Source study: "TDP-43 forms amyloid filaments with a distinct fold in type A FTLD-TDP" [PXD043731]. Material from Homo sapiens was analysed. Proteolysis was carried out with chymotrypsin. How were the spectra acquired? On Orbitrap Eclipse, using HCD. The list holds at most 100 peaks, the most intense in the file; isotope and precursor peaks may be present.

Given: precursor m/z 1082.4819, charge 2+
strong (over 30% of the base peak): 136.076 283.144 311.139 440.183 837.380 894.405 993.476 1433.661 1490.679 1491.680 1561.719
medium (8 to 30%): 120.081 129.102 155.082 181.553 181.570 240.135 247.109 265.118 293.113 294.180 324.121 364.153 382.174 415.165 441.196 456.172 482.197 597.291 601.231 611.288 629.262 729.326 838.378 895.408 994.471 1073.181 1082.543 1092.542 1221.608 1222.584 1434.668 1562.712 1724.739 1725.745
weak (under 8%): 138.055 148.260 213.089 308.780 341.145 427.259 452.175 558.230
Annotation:
294.180 y2
611.288 y5
837.380 y7
894.405 y8
993.476 y9
1092.542 y10
1433.661 y13
1490.679 y14
1561.719 y15
311.139 b2
440.183 b3
283.144 a2
155.082 int. GP
213.089 int. PD
265.118 int. YE-28
293.113 int. YE
341.145 int. AGPD
364.153 int. EYA
415.165 int. PEGM
441.196 int. PDEV
597.291 int. PDEVVG
120.081 imm(F)
136.076 imm(Y)
838.378 y7 isotope
895.408 y8 isotope
994.471 y9 isotope
1434.668 y13 isotope
1491.680 y14 isotope
1562.712 y15 isotope
Proposed peptides:
#1 FYEYAGPDEVVGPEGMEKF [99%]
Theoretical neutral mass: 2162.9507 Da | Error: -0.7 ppm | Intensity explained: 75% | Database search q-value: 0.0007 | From protein: DCN1-like protein 5 (DCUN1D5, Q9BTE7) | Protein positions: 55-73 | Organism: Homo sapiens | Neutral mass: 2162.949 Da